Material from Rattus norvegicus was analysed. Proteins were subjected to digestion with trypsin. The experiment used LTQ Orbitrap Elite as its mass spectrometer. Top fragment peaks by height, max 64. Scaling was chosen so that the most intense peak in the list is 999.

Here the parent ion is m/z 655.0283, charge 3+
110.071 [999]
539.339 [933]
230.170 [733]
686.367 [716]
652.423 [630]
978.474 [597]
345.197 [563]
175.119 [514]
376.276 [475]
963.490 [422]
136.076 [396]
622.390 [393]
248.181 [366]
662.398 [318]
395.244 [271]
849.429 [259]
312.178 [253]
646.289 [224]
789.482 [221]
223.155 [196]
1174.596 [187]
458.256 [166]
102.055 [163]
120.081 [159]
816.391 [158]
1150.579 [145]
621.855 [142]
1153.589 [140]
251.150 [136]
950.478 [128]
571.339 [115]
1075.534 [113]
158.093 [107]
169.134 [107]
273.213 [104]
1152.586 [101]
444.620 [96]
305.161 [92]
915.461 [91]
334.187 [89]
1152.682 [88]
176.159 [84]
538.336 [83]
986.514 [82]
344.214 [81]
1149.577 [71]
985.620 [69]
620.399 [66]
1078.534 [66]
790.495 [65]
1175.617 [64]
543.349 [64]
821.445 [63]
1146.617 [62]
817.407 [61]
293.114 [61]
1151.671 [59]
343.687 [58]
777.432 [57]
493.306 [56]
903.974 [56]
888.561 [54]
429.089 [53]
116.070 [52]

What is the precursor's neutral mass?
The neutral mass is 1962.063 Da, from (m/z − 1.00728) × 3.

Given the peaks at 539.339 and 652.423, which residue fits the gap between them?
The step is 113.084; leucine or isoleucine (L/I) has residue mass 113.084 and matches it.

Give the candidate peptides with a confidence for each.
{"[TMT6plex]-NNIDYEPVHLYK[TMT6plex]": 0.99}

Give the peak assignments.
{"102.055": "E immonium", "110.071": "H immonium", "136.076": "Y immonium", "223.155": "HL-CO internal", "230.170": "whole tag", "251.150": "HL internal", "293.114": "YE internal", "334.187": "PVH internal", "344.214": "b1+", "376.276": "y1+", "395.244": "y4++", "458.256": "b2+", "493.306": "y6++", "539.339": "y2+", "543.349": "a3+", "571.339": "b3+", "652.423": "y3+", "686.367": "b4+", "789.482": "y4+", "849.429": "b5+", "950.478": "a6+", "978.474": "b6+", "1075.534": "b7+", "1174.596": "b8+"}

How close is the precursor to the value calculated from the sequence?
The deviation from the calculated m/z of 655.0278 is +0.7 ppm.

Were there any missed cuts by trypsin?
It has none.